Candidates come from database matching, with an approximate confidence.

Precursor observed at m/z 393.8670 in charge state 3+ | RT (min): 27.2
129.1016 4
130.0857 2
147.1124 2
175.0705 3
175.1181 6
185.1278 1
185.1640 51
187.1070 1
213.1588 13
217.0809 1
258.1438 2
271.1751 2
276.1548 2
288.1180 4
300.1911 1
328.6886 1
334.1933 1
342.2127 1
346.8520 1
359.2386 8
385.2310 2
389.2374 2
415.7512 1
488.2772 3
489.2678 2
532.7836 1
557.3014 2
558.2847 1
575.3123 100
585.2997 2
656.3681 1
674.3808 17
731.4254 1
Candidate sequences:
1. DSM[Oxidation]VDKVIEK (prob. 90%)
Formula: C49H86N12O19S
Share of listed intensity explained: 10%
From protein: Nitrogen regulatory protein P-II (NVIE_014550, A0A060HQ70)
Protein positions: 69-78
Taxon: Nitrososphaera viennensis
Precursor neutral mass: 1178.579 Da
Residues the ladder does not order: D5-V7
Ions assigned: {"129.10": "y1-H2O", "175.07": "a2", "147.11": "y1", "389.24": "y3", "258.14": "y2-H2O", "130.09": "y1-NH3", "276.15": "y2", "489.27": "y8++", "415.75": "y7++", "731.43": "y6", "300.19": "y5-NH3++", "532.78": "y9++"}

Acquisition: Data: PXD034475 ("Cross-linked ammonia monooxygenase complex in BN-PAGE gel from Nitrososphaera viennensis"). The biological material was derived from Nitrososphaera viennensis EN76. Protein digestion was performed with trypsin. These are HCD spectra acquired on Q Exactive HF.